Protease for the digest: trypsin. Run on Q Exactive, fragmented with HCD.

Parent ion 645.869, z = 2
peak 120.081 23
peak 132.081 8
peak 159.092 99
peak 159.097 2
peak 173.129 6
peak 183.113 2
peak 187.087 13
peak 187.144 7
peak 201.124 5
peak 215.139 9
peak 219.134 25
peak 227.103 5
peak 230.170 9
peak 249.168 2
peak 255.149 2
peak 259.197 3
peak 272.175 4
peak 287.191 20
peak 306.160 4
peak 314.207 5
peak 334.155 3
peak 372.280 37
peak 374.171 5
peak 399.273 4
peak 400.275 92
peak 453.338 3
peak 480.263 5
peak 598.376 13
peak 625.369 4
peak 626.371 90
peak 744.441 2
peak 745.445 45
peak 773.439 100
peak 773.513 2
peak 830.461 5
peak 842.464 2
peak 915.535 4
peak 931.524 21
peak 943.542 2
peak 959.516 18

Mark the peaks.
120.081 immonium F; 159.092 immonium W; 187.144 internal LT-CO; 201.124 y2-H2O; 215.139 internal LT; 219.134 y2; 227.103 internal PE; 230.170 whole tag; 259.197 a1; 287.191 b1; 306.160 internal FW-CO; 314.207 y3-H2O; 334.155 internal FW; 372.280 a2; 374.171 internal PEF; 400.275 b2; 598.376 a4; 626.371 b4; 745.445 a5; 773.439 b5; 931.524 a6; 959.516 b6

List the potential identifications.
* (+229.16)-GIPEFWLTV: secure